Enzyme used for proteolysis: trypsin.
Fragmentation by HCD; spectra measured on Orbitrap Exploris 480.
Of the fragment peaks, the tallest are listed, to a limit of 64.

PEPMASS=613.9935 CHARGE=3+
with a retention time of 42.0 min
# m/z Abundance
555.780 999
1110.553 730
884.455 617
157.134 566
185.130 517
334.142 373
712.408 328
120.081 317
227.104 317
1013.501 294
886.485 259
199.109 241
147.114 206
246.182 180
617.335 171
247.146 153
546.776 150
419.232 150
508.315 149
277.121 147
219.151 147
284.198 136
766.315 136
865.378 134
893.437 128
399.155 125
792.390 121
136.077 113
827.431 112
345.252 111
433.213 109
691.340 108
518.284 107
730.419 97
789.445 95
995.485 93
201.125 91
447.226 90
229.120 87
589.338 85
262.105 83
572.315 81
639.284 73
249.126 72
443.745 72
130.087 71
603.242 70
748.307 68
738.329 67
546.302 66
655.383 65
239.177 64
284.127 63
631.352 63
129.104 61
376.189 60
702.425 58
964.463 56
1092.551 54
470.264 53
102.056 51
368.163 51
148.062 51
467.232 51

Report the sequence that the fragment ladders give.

At charge 3+, a precursor m/z of 613.9935 gives a neutral mass of 1838.959 Da.

From a start of water plus a proton (19.018), the y ions read from the C-terminal end:
y1 147.114: +128.096 = K
y2 246.182: +99.068 = V
y3 345.252: +99.070 = V
y4 508.315: +163.063 = Y
y5 655.383: +147.068 = F
y6 712.408: +57.025 = G
y7 827.431: +115.023 = D
y8 884.455: +57.024 = G
y9 1013.501: +129.046 = E
y10 1110.553: +97.052 = P
What is left from the last y ion to MH+: 729.41 = an open gap

The b series goes from the N-terminus, and its starting value is a proton (1.007):
b2 185.130: +184.123 = possibly A + L/I
b3 284.198: +99.068 = V
b 617.335: +333.137 = possibly F + W
b 730.419: +113.084 = L/I

Combined: <gap 184.123>V<gap 333.137>LPEGDGFYVVK. These steps give only the mass of each gap. L stands for leucine or isoleucine, which have the same mass.

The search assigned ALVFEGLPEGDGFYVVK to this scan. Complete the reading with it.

AL accounts for the 184.123 gap (calc. 184.121).
FEG accounts for the 333.137 gap (calc. 333.132).
The peptide's calculated mass is 1838.945 Da.

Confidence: almost certain
Marked peaks: 147.114 -> y1; 246.182 -> y2; 345.252 -> y3; 508.315 -> y4; 655.383 -> y5; 712.408 -> y6; 827.431 -> y7; 884.455 -> y8; 1013.501 -> y9; 1110.553 -> y10; 555.780 -> y10++; 185.130 -> b2; 284.198 -> b3; 617.335 -> b6; 730.419 -> b7; 129.104 -> y1-H2O; 130.087 -> y1-NH3; 995.485 -> y9-H2O; 1092.551 -> y10-H2O; 546.776 -> y10-H2O++; 157.134 -> a2; 589.338 -> a6; 702.425 -> a7; 199.109 -> int PE-CO; 219.151 -> int VF-CO; 227.104 -> int PE; 247.146 -> int VF; 249.126 -> int FE-CO; 277.121 -> int FE; 284.127 -> int PEG; 334.142 -> int FEG; 368.163 -> int GFY; 376.189 -> int VFE; 399.155 -> int PEGD; 433.213 -> int VFEG; 447.226 -> int FEGL; 467.232 -> int GFYV; 603.242 -> int PEGDGF; 102.056 -> E immonium; 120.081 -> F immonium; 136.077 -> Y immonium